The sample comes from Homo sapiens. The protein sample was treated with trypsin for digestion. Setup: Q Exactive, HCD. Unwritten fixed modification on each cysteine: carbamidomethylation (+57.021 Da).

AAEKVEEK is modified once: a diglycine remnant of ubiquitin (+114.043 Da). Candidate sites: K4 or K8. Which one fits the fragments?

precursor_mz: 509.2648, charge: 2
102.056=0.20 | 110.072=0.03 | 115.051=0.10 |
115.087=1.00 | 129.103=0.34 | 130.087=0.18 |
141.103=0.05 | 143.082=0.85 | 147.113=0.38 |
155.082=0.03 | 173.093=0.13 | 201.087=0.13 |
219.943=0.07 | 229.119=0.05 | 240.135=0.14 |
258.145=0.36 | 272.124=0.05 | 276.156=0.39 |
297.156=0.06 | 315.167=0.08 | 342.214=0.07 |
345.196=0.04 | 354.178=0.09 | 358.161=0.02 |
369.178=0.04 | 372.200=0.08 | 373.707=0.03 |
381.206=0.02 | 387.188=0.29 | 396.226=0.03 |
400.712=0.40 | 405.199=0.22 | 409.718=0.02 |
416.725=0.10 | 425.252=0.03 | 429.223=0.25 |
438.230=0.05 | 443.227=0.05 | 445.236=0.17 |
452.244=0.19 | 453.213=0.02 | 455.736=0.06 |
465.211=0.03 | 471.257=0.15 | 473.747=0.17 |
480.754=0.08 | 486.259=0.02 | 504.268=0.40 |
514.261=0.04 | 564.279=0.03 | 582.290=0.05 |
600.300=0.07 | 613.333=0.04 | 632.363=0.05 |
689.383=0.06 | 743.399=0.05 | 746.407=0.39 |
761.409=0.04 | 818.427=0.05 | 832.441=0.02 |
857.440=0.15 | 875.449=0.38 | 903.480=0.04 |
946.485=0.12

The answer is K4, corresponding to AAEK(+114.04)VEEK. Localization to K4 is in line with y1 at 147.113, y2 at 276.156 and y4 at 504.268; localization to K8 is not.

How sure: firm
Identified fragments:
  147.113 y1
  276.156 y2
  405.199 y3
  504.268 y4
  746.407 y5
  373.707 y5 2+
  875.449 y6
  438.230 y6 2+
  946.485 y7
  473.747 y7 2+
  143.082 b2
  272.124 b3
  514.261 b4
  613.333 b5
  129.103 y1-H2O
  130.087 y1-NH3
  258.145 y2-H2O
  387.188 y3-H2O
  486.259 y4-H2O
  857.440 y6-H2O
  429.223 y6-H2O 2+
  115.087 a2
  173.093 AE-CO internal
  201.087 AE internal
  229.119 VE internal
  342.214 K(+114.04)V internal
  358.161 VEE internal
  443.227 AEK(+114.04) internal
  471.257 EK(+114.04)V internal
  600.300 EK(+114.04)VE internal
  102.056 immonium E